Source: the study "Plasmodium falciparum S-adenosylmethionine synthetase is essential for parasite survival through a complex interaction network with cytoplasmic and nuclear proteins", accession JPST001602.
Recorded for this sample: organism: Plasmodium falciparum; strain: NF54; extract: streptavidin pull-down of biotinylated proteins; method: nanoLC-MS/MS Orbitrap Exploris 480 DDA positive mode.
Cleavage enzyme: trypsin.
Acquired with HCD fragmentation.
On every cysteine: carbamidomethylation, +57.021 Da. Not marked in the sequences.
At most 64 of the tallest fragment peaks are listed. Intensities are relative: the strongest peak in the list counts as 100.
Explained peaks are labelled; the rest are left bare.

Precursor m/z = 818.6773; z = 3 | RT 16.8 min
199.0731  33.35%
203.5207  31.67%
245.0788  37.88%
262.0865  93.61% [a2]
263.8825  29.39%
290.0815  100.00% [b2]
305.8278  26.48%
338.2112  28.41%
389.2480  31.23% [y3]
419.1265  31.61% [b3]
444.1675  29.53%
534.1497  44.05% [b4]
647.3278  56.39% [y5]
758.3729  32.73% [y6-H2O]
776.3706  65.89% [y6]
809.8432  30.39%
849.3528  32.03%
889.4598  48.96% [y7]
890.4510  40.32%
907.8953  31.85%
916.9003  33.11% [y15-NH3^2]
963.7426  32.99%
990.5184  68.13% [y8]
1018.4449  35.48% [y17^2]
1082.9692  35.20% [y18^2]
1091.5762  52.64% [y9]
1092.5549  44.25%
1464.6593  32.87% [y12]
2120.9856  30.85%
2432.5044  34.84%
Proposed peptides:
- CEEDAQQEDEETTIEEENKK | near certain
Mods: only the fixed ones | Elemental formula: C96H152N26O47S | Calculated monoisotopic mass: 2453.0024 Da | Error: +3.1 ppm | Matched intensity: 61% | Observed mass: 2453.010 Da | Stretches of unproven order: C1-E2, A5-E8, D9-E11, N18-K20